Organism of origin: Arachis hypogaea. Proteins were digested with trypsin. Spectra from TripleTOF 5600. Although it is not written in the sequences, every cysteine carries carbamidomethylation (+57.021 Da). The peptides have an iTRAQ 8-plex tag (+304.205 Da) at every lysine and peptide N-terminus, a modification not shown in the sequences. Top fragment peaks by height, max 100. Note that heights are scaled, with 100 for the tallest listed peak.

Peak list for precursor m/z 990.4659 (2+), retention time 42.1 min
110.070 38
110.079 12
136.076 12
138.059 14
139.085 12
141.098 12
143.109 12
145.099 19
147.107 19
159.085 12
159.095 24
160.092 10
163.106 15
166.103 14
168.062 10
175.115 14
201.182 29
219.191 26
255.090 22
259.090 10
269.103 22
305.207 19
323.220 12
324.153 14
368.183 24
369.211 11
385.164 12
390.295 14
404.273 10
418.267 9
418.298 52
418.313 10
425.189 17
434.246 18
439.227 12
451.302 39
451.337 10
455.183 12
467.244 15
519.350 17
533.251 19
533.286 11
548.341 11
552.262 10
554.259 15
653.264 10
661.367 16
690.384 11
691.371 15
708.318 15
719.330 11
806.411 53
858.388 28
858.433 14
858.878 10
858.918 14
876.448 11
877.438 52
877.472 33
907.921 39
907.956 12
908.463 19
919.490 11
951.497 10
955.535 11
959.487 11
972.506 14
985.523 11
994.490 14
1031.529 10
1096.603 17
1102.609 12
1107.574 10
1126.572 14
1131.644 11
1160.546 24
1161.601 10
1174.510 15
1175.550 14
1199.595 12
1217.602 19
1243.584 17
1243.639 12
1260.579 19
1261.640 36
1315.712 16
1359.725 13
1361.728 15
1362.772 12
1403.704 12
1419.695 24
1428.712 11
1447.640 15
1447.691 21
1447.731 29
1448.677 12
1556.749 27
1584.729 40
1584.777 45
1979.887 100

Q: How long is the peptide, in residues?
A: Peptide length = 15 residues.

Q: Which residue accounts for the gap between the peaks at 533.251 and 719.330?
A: A difference of 186.079 is observed; it matches tryptophan (W), residue mass 186.079.

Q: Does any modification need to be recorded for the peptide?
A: Negative.

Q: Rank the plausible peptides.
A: ITGDDAPGETWHMVF
Probability: 99%

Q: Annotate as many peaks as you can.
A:
110.07 → imm. H
305.21 → intact tag
385.16 → internal PGET
390.30 → a1
418.30 → b1
425.19 → internal TWH
455.18 → internal WHM
519.35 → b2
533.25 → y4
552.26 → y9++
554.26 → internal WHMV
691.37 → b4
719.33 → y5
806.41 → b5
858.39 → b13++
858.88 → b13++ isotope
877.47 → b6
907.92 → b14++
1031.53 → b8
1160.55 → b9
1174.51 → y10
1243.58 → b10-H2O
1261.64 → b10
1419.70 → a11
1447.69 → b11
1448.68 → b11 isotope
1556.75 → a12
1584.78 → b12